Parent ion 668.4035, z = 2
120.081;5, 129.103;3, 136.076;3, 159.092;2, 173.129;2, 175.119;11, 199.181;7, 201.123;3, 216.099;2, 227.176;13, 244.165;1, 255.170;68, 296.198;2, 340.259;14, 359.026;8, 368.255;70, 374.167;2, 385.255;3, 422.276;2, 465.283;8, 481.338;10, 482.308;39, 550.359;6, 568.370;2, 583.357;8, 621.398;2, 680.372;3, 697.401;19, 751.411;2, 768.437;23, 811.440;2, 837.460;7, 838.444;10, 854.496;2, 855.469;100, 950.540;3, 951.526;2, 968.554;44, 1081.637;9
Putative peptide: [+27.9949]-LILISANTPPLR
Confidence in the match: strong
Close rivals: none close
Chemical formula: C61H106N16O17
Precursor mass error: +0.2 ppm
Share of listed intensity explained: 92%
Bond coverage: 9 of 11
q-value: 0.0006
Neutral mass: 1334.792 Da
Order taken from the database: L1-I2, P10-L11
Fragment ions:
120.081;5 (?), 129.103;3 (?), 136.076;3 (?), 159.092;2 (?), 173.129;2 (int IS-CO), 175.119;11 (y1+), 199.181;7 (?), 201.123;3 (int IS), 216.099;2 (int NT), 227.176;13 (a2+), 244.165;1 (?), 255.170;68 (b2+), 296.198;2 (?), 340.259;14 (a3+), 359.026;8 (?), 368.255;70 (b3+), 374.167;2 (int SANT), 385.255;3 (y3+), 422.276;2 (?), 465.283;8 (y4-NH3+), 481.338;10 (b4+), 482.308;39 (y4+), 550.359;6 (b5-H2O+), 568.370;2 (b5+), 583.357;8 (y5+), 621.398;2 (b6-H2O+), 680.372;3 (y6-NH3+), 697.401;19 (y6+), 751.411;2 (y7-NH3+), 768.437;23 (y7+), 811.440;2 (?), 837.460;7 (?), 838.444;10 (y8-NH3+), 854.496;2 (b8+), 855.469;100 (y8+), 950.540;3 (y9-H2O+), 951.526;2 (y9-NH3+), 968.554;44 (y9+), 1081.637;9 (y10+)

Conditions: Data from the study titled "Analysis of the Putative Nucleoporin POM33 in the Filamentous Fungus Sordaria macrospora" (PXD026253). Sample: Sordaria macrospora. Recorded for this sample: material: mycelium; medium: biomalt maize medium (BMM), liquid; time: 3 days growth; extract: anti-TagRFP-T pulldown, in-gel tryptic digest. The protein sample was treated with trypsin for digestion. MS used: Q Exactive HF. Fragment peaks have been charge-reduced to 1+ wherever their charge could be determined.